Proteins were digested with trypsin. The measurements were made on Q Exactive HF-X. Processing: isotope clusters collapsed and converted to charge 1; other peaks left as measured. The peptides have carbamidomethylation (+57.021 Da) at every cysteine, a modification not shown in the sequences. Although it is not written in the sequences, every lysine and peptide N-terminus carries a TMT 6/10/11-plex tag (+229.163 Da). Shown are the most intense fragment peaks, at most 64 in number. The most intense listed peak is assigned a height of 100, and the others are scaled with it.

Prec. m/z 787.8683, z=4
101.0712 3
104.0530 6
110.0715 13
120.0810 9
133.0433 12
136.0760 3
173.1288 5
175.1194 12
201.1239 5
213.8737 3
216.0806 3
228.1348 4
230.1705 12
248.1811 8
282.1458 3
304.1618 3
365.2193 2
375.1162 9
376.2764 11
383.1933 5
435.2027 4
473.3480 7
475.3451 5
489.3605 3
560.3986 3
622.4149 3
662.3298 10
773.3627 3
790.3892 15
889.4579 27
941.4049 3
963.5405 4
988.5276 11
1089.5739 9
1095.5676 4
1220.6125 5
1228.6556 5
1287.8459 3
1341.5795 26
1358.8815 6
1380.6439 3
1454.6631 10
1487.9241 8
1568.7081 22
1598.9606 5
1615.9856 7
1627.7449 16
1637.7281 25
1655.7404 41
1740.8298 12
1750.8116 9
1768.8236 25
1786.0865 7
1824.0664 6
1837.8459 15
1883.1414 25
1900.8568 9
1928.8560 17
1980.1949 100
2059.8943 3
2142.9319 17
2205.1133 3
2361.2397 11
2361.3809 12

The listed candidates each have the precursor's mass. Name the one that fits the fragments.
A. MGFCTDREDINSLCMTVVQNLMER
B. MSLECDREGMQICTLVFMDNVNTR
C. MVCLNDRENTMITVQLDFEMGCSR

A fits best.

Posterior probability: 99%
Ion assignments: {"imm(Q)": 101.0712, "imm(M)": 104.0530, "imm(F)": 120.0810, "imm(C(cam))": 133.0433, "int(SL-CO)": 173.1288, "y1": 175.1194, "int(SL)": 201.1239, "int(IN)": 228.1348, "tag ion": 230.1705, "y2": 304.1618, "y3": 435.2027, "y5": 662.3298, "y6-NH3": 773.3627, "y6": 790.3892, "y7": 889.4579, "b6": 941.4049, "y8": 988.5276, "y9": 1089.5739, "y10": 1220.6125, "b9": 1341.5795, "y11": 1380.6439, "b10": 1454.6631, "b11": 1568.7081, "a12": 1627.7449, "b12-H2O": 1637.7281, "b12": 1655.7404, "a13": 1740.8298, "b13-H2O": 1750.8116, "b13": 1768.8236, "a14": 1900.8568, "b14": 1928.8560, "b15": 2059.8943, "b16-H2O": 2142.9319}